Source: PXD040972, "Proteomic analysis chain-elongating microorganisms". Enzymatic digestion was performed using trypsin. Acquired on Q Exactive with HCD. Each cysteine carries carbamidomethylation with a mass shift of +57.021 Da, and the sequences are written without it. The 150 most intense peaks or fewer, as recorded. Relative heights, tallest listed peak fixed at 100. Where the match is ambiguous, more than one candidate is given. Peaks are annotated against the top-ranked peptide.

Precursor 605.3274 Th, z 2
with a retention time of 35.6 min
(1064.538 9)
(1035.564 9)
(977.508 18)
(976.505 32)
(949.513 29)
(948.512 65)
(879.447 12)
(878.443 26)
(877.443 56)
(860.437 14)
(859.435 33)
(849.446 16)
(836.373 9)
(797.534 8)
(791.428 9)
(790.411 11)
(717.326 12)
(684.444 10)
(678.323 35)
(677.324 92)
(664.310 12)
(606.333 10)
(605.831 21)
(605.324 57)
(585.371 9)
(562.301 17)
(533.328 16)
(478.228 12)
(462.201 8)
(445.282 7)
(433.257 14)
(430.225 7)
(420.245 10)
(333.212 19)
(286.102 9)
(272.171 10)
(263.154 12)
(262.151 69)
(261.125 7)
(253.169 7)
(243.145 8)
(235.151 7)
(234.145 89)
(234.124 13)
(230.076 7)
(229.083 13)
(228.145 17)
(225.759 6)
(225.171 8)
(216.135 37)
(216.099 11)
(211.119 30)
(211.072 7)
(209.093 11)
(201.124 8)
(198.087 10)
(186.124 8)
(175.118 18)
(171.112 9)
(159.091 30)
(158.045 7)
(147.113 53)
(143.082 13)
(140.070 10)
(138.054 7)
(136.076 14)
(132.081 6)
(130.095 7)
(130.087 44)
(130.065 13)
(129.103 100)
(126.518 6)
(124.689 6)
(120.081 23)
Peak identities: y1-H2O+ 129.10 | y1-NH3+ 130.09 | Y immonium 136.08 | y1+ 147.11 | internal IS 201.12 | y2-H2O+ 216.14 | y2+ 234.15 | y2+ M+1 235.15 | b2-NH3+ 253.17 | y3+ 333.21 | y4+ 420.25 | b7-H2O++ 430.23 | b3+ 433.26 | y5+ 533.33 | b4+ 562.30 | precursor++ 605.32 | precursor++ M+1 605.83 | precursor++ M+2 606.33 | b5+ 677.32 | b5+ M+1 678.32 | b6+ 790.41 | a7+ 849.45 | b7-H2O+ 859.44 | b7-H2O+ M+1 860.44 | b7+ 877.44 | b7+ M+1 878.44 | b7+ M+2 879.45 | a8+ 948.51 | a8+ M+1 949.51 | b8+ 976.51 | b8+ M+1 977.51
Peptide matches:
1) RIYEDISVSK (0.99)
Elemental formula: C53H88N14O18; Precursor error: +0.1 ppm; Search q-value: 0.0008; Stretches of unproven order: R1-Y3